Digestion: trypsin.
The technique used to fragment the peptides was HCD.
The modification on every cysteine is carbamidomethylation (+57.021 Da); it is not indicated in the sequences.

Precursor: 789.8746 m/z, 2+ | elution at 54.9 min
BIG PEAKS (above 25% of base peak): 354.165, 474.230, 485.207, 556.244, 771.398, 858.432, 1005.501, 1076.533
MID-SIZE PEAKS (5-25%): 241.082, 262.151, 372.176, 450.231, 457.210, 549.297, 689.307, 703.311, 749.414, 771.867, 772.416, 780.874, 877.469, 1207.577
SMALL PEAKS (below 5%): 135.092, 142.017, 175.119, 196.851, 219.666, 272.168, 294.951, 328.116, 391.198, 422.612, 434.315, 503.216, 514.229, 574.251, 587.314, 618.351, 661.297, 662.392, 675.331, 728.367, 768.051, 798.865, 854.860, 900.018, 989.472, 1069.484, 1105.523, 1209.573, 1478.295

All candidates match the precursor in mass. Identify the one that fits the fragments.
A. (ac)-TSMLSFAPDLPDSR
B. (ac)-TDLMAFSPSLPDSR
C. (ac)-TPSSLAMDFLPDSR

Choice B, (ac)-TDLMAFSPSLPDSR. b and y ions that find a matching peak: 5 for A, 13 for B and 5 for C.

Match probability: 99%
Fragment matches: [(175.12, "y(1)"), (241.08, "b(2)-H2O"), (262.15, "y(2)"), (354.17, "b(3)-H2O"), (372.18, "b(3)"), (474.23, "y(4)"), (485.21, "b(4)-H2O"), (503.22, "b(4)"), (556.24, "b(5)-H2O"), (574.25, "b(5)"), (587.31, "y(5)"), (703.31, "b(6)-H2O"), (771.40, "y(7)"), (780.87, "precursor-H2O²⁺"), (858.43, "y(8)"), (1005.50, "y(9)"), (1076.53, "y(10)"), (1105.52, "b(10)"), (1207.58, "y(11)")]